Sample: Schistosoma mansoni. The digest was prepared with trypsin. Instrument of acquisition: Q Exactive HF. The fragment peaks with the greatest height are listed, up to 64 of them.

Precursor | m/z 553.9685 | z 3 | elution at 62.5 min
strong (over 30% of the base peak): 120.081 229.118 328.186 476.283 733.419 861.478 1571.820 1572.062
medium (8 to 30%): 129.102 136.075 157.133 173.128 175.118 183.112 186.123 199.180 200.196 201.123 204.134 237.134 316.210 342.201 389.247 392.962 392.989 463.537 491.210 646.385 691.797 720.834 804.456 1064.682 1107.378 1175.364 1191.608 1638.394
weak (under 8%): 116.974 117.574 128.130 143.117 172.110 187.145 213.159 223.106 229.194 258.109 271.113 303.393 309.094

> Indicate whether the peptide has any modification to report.
Modifications to report: none.

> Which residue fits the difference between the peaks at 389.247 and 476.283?
The difference is 87.036, which corresponds to serine (S), residue mass 87.032.

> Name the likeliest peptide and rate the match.
LDLTDQIGASGISTIR - very strong

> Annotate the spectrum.
175.118: y1; 186.123: y3-H2O++; 201.123: a2; 229.118: b2; 342.201: b3; 389.247: y3; 476.283: y4; 646.385: y6; 733.419: y7; 804.456: y8; 861.478: y9

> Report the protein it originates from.
Cell polarity protein (A0A5K4ELY6), residues 2262 to 2277; the same sequence is also encoded elsewhere (other genes: 2).

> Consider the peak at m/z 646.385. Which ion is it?
You are looking at y6 at m/z 646.385, which corresponds to the last 6 residues (GISTIR), charge 1+.